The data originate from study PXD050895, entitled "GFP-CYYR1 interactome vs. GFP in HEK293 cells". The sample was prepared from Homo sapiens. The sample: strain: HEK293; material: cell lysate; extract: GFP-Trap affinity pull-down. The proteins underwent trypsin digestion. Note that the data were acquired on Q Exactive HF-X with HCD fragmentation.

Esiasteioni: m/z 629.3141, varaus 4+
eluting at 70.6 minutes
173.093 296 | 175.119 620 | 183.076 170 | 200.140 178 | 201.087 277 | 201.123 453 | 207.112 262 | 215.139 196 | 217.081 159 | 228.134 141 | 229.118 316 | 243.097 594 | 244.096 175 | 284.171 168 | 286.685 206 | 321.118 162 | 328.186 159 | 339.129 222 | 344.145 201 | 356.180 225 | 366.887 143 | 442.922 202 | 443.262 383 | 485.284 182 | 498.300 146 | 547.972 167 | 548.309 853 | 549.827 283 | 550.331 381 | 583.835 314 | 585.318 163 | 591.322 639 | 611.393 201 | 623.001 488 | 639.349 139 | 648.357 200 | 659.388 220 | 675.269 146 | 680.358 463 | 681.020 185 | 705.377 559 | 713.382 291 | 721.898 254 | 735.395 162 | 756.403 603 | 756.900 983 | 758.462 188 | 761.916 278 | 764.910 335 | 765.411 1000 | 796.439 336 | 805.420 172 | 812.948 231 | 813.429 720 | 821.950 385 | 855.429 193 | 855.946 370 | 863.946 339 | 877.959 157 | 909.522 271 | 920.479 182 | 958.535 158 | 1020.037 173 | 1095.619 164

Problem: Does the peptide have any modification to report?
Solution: No, nothing to report.

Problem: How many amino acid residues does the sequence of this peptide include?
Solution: 22 residues long.

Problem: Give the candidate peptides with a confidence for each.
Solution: VEDMAELTCLNEASVLHNLKER
Match probability: 0.99
Other possibilities: none close

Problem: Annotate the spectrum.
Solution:
| m/z | ion |
|---|---|
| 175.119 | y1 |
| 659.388 | y5 |
| 796.439 | y6 |
| 909.522 | y7 |
| 1095.619 | y9 |
| 548.309 | y9²⁺ |
| 583.835 | y10²⁺ |
| 648.357 | y11²⁺ |
| 705.377 | y12²⁺ |
| 761.916 | y13²⁺ |
| 813.429 | y14²⁺ |
| 863.946 | y15²⁺ |
| 920.479 | y16²⁺ |
| 229.118 | b2 |
| 344.145 | b3 |
| 675.269 | b6 |
| 639.349 | y11-H2O²⁺ |
| 855.429 | y15-NH3²⁺ |
| 201.123 | a2 |

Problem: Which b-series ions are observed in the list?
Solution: b2, b3 and b6.

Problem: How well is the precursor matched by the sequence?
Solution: theoretical_mz=629.3136; error=+0.7 ppm.